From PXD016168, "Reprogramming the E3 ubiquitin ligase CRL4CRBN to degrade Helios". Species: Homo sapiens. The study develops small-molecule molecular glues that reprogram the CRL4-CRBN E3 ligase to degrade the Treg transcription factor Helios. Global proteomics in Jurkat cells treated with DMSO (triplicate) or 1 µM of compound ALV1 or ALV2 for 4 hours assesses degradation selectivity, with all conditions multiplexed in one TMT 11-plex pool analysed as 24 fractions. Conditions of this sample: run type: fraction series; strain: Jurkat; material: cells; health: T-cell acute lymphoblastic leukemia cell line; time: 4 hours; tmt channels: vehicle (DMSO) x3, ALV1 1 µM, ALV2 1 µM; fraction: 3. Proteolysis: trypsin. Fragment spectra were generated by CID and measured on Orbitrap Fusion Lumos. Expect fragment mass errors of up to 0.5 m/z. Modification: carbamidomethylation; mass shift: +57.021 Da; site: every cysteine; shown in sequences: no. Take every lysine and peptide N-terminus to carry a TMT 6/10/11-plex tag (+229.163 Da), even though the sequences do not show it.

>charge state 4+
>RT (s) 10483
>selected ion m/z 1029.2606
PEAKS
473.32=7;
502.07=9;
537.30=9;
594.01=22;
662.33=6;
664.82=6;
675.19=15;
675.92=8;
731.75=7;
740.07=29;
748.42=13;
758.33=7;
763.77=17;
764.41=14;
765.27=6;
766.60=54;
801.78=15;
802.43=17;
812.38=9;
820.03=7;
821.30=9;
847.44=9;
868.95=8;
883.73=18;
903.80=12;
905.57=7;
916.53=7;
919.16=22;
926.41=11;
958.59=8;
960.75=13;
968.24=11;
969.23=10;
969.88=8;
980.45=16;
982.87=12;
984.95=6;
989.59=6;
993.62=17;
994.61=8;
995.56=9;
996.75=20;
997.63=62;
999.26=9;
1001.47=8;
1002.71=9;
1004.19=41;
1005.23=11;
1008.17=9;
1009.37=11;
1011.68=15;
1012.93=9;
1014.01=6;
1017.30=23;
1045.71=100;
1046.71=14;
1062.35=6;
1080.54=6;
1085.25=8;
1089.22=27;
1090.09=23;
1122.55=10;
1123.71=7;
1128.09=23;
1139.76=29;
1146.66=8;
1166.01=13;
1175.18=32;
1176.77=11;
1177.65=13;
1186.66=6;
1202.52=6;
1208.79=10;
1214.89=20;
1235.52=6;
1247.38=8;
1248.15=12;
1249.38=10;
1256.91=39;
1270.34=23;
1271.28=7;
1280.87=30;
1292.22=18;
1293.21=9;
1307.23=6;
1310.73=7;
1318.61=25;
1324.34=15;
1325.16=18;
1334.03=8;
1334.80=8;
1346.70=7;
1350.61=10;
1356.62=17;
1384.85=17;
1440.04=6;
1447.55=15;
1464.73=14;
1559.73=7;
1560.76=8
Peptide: TLSMENIQSLNAAYATSGPMYLSDHENVGSETPK
Probability: 99%
Molecular formula: C171[13C]8H283N43[15N]2O61S2
Calculated monoisotopic mass: 4113.0077 Da
Species: Homo sapiens
Interpreted peaks:
473.32  y(2)
662.33  b(4)
766.60  b(12)^2
847.44  y(6)
905.57  b(6)
1001.47  b(7)-NH3
1004.19  b(17)-H2O^2
1012.93  b(17)^2
1045.71  y(17)^2
1089.22  y(18)^2
1139.76  y(19)^2
1146.66  b(8) or b(20)-H2O^2
1175.18  y(20)^2
1256.91  y(21)^2
1292.22  y(22)^2
1346.70  b(10)
1384.85  y(24)^2